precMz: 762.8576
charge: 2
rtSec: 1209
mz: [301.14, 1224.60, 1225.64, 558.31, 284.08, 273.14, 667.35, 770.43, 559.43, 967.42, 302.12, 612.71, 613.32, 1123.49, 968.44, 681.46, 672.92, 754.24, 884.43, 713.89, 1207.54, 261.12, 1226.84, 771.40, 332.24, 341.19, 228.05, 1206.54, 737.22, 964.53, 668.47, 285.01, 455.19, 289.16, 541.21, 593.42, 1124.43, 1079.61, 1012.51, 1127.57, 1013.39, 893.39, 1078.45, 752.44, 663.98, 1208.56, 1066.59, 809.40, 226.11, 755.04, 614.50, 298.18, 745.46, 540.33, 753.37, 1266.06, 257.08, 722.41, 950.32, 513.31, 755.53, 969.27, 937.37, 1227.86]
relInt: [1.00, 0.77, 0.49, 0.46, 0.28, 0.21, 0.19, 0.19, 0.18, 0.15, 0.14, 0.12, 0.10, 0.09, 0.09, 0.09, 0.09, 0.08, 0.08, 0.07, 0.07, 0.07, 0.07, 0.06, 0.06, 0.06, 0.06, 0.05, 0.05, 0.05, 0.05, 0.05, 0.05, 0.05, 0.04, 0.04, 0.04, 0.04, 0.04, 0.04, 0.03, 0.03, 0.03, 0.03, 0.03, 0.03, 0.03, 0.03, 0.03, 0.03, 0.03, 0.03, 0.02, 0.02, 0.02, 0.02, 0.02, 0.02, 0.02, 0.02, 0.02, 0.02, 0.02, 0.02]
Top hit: YHPDKNPDPEANK
Probability correct: 0.99
Mods: none
Chemical formula: C66H97N19O23
Monoisotopic mass: 1523.7005 Da
Share of listed intensity explained: 73%
Bond coverage: 9 of 12
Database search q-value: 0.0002
Peptide ends: one end was not made by the enzyme
Residues the ladder does not order: P7-D8, P9-E10, N12-K13
What each peak is: y2 (261.12), y3 (332.24), y5 (558.31), y7 (770.43), y8 (884.43), y9 (1012.51), y10 (1127.57), y11 (1224.60), y11++ (612.71), y12++ (681.46), b2 (301.14), b4 (513.31), b8 (967.42), y5-H2O (540.33), y5-NH3 (541.21), y7-H2O (752.44), y11-H2O (1206.54), y11-NH3 (1207.54), b2-NH3 (284.08), b8-NH3 (950.32), a2 (273.14), a5 (613.32), y5 M+1 (559.43), y7 M+1 (771.40), b8 M+1 (968.44), y11-NH3 M+1 (1208.56), y11 M+1 (1225.64)

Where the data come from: Organism: Arabidopsis thaliana. Recorded for this sample: genotype: DCS6 overexpression (YFP tag); treatment: immunoprecipitation bait DCS6 (YFP tag). The digesting enzyme was trypsin. The mass spectrometer used was Orbitrap Fusion, with HCD as the fragmentation method. Fragment masses are of low resolution, good to about 0.5 m/z.